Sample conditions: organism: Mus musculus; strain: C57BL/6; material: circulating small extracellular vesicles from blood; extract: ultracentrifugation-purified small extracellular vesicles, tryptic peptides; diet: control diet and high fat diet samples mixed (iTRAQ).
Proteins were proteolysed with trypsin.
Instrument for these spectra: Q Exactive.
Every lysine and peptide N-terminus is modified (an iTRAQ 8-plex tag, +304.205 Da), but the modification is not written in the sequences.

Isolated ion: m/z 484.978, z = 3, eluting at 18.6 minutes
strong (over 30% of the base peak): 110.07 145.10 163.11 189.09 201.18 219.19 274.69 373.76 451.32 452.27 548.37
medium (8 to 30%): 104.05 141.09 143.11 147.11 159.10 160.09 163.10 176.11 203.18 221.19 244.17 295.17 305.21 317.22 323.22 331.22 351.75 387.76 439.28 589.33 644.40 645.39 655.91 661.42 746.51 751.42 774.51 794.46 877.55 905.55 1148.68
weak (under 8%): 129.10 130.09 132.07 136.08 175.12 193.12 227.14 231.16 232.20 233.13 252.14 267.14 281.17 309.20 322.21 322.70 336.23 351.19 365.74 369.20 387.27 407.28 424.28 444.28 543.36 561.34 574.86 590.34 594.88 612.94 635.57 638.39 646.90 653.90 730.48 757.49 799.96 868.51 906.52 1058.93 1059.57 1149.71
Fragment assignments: 451.32 = y_1+ +K; 548.37 = y_2+ +P; 274.69 = y_2++; 231.16 = b_1++ +R; 661.42 = b_3+ +VT; 331.22 = b_3++; 774.51 = b_4+ +I; 387.76 = b_4++; 905.55 = b_5+ +M; 543.36 = b_2-NH3+; 644.40 = b_3-NH3+; 322.21 = b_3-H2O++; 322.70 = b_3-NH3++; 757.49 = b_4-NH3+; 746.51 = a_4+; 877.55 = a_5+; 104.05 = imm(M); 305.21 = tag ion
Assignment: RVTIMPK - 0.55
Observed mass: 1451.912 Da